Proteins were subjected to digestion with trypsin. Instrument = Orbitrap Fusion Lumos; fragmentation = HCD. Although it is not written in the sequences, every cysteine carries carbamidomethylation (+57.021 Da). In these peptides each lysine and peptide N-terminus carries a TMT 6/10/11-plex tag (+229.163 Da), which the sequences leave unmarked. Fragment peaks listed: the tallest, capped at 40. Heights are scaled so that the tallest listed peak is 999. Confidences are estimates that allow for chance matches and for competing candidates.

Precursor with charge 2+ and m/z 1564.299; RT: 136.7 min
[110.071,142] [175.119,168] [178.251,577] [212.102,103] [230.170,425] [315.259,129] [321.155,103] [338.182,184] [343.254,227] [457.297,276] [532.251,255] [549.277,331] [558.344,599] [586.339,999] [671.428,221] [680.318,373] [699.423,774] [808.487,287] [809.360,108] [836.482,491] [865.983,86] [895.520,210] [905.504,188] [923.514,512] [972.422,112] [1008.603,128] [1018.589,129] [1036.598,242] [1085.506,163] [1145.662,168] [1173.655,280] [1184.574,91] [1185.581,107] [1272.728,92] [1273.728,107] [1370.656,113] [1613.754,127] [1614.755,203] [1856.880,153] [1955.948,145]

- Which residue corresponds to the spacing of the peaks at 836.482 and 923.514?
  The difference is 87.032, which corresponds to serine (S), residue mass 87.032.

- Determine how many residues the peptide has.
  Number of residues: 23.

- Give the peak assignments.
  175.119 y1 +R
338.182 y2 +Y
549.277 y4 +PN
680.318 y5 +M
809.360 y6 +E
972.422 y7 +Y
1085.506 y8 +L
1184.574 y9 +V
1370.656 y10 +W
1613.754 y12 +GW
343.254 b1 +L
457.297 b2 +N
586.339 b3 +E
699.423 b4 +L
836.482 b5 +H
923.514 b6 +S
1036.598 b7 +L
1173.655 b8 +H
1272.728 b9 +V
321.155 y2-17
532.251 y4-17
905.504 b6-18
1018.589 b7-18
315.259 a1
558.344 a3
671.428 a4
808.487 a5
895.520 a6
1008.603 a7
1145.662 a8
212.102 int. PN
110.071 imm H
230.170 tag ion
1185.581 y9+i
1273.728 b9+i
1614.755 y12+i

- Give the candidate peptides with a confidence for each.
  LNELHSLHVLEGWWVLYEMPNYR
Assignment confidence: very strong
Other candidates: -

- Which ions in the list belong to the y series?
  y1, y2, y4, y5, y6, y7, y8, y9, y10 and y12.